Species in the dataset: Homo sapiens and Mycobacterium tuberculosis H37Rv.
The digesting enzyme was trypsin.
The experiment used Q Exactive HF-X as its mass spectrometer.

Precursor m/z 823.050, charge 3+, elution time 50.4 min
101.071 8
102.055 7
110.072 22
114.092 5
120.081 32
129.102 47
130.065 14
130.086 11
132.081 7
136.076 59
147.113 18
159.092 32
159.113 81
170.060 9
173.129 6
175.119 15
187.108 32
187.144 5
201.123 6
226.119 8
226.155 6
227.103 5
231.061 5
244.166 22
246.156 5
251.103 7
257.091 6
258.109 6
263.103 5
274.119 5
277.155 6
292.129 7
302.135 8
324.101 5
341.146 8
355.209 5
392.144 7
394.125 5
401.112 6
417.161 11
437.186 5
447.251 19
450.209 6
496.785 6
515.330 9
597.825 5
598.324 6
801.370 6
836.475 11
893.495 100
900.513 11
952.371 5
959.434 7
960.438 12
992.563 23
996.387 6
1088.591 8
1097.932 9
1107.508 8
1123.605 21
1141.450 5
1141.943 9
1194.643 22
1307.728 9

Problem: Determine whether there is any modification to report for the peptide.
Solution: Yes, it has carbamidomethylation on C8 and carbamidomethylation on H16.

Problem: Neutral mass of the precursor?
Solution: 2466.128 Da, i.e. (m/z − 1.00728) × 3.

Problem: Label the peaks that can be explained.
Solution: y1 +R at 175.119, y2 +A at 246.156, y5 +AVV at 515.330, y6++ +H[+57.0215] at 355.209, y8 +PS at 893.495, y8++ at 447.251, y9 +V at 992.563, y9++ at 496.785, y10 +M at 1123.605, y11 +A at 1194.643, y11++ at 597.825, y12 +L at 1307.728, b2 +SV at 187.108, b3 +D at 302.135, b4 +D at 417.161, a2 at 159.113, int. DD at 231.061, int. QE at 258.109, int. YL at 277.155, int. YQ at 292.129, int. C[+57.0215]Y at 324.101, int. DDY at 394.125, int. C[+57.0215]YL at 437.186, int. PSH[+57.0215]A at 450.209, Imm-Q at 101.071, Imm-E at 102.055, Imm-H at 110.072, Imm-Y at 136.076, y11++ M+1 at 598.324

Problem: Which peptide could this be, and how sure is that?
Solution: SVDDYQEC[+57.0215]YLAMVPSH[+57.0215]AVVAR
P(correct): 90%